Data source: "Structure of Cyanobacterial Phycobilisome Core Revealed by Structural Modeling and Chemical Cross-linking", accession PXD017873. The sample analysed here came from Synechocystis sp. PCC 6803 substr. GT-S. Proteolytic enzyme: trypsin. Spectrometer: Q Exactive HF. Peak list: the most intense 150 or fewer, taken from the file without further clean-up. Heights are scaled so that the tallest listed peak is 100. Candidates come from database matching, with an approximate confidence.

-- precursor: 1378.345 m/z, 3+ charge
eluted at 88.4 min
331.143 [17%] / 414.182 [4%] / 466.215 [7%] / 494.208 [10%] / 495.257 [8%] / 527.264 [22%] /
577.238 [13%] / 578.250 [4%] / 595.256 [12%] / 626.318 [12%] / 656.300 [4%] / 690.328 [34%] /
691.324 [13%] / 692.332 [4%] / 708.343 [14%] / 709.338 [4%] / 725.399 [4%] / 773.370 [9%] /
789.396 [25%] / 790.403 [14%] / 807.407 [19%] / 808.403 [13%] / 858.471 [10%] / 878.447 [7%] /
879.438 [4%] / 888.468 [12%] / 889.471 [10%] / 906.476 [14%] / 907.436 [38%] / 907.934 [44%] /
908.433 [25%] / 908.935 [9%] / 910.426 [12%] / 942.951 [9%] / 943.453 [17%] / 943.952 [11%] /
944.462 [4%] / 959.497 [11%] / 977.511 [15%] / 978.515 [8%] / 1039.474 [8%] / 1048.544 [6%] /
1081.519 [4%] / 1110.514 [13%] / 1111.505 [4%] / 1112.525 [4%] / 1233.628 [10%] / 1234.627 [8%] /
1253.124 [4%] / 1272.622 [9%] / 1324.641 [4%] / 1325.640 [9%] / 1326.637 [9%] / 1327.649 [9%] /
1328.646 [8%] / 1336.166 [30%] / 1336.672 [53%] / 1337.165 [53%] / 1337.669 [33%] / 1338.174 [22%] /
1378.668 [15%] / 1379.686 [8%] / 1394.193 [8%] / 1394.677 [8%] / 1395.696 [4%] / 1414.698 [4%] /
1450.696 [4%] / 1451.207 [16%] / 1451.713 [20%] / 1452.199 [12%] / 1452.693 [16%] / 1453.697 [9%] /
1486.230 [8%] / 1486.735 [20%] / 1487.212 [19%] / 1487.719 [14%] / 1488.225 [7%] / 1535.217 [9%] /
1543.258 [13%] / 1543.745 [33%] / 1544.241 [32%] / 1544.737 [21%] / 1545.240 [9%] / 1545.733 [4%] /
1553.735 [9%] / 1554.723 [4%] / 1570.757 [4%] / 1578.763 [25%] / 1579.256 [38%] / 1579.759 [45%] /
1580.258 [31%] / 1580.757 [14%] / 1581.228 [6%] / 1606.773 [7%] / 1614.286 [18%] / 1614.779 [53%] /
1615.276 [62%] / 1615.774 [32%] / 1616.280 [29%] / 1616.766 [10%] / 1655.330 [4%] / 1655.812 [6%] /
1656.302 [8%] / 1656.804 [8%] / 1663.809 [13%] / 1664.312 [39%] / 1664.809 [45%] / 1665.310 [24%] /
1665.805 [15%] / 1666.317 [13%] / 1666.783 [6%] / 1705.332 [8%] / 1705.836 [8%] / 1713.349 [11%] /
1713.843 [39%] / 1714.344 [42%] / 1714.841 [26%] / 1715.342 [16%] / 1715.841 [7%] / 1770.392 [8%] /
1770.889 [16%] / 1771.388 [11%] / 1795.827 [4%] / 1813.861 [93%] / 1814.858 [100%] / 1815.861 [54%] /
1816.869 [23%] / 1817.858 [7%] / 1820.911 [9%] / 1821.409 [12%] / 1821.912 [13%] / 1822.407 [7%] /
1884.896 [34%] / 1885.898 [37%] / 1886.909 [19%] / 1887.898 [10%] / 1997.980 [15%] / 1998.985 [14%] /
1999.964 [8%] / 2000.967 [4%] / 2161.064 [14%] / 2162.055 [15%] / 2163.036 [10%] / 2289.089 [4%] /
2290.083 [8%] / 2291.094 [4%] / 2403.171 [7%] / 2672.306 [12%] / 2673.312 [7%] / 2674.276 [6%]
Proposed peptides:
- GAMAYTIVVAANANDPATLQYLAPYTGATLAEHFMYQGK - 99%
Mods: none | Theoretical neutral mass: 4132.0074 Da | Matched intensity: 68% | Backbone bonds with an ion: 23 of 38 | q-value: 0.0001 | Protein: ATP synthase subunit alpha (atpA, P27179) | Position in protein: 217-255 | Species: Synechocystis sp. | Observed mass: 4132.013 Da
Labelled peaks: 495.257 y4, 773.370 y6, 910.426 y7, 1039.474 y8, 1110.514 y9, 1324.641 y11, 1553.735 y14, 1813.861 y16, 907.436 y16^2+, 1884.896 y17, 942.951 y17^2+, 1997.980 y18, 2161.064 y19, 2289.089 y20, 1336.166 y24^2+, 1450.696 y26^2+, 1486.230 y27^2+, 1543.258 y28^2+, 1578.763 y29^2+, 1614.286 y30^2+, 1663.809 y31^2+, 1713.349 y32^2+, 331.143 b4, 494.208 b5, 595.256 b6, 708.343 b7, 807.407 b8, 906.476 b9, 977.511 b10, 1048.544 b11, 1233.628 b13, 1795.827 y16-H2O, 577.238 b6-H2O, 690.328 b7-H2O, 789.396 b8-H2O, 888.468 b9-H2O, 959.497 b10-H2O, 1713.843 b18-H2O, 466.215 a5, 790.403 b8-H2O 13C, 808.403 b8 13C, 889.471 b9-H2O 13C, 907.934 y16^2+ 13C, 908.433 y16^2+ 13C2, 908.935 y16^2+ 13C3, 943.453 y17^2+ 13C, 943.952 y17^2+ 13C2, 978.515 b10 13C, 1234.627 b13 13C, 1336.672 y24^2+ 13C, 1337.165 y24^2+ 13C2, 1337.669 y24^2+ 13C3, 1486.735 y27^2+ 13C, 1579.256 y29^2+ 13C, 1579.759 y29^2+ 13C2, 1580.258 y29^2+ 13C3, 1614.779 y30^2+ 13C, 1615.276 y30^2+ 13C2, 1615.774 y30^2+ 13C3, 1664.312 y31^2+ 13C, 1664.809 y31^2+ 13C2, 1665.310 y31^2+ 13C3, 1714.841 b18-H2O 13C, 1715.841 b18-H2O 13C2, 1814.858 y16 13C, 1815.861 y16 13C2, 1816.869 y16 13C3, 1885.898 y17 13C, 1886.909 y17 13C2, 1887.898 y17 13C3, 1998.985 y18 13C, 2162.055 y19 13C, 2290.083 y20 13C, 2291.094 y20 13C2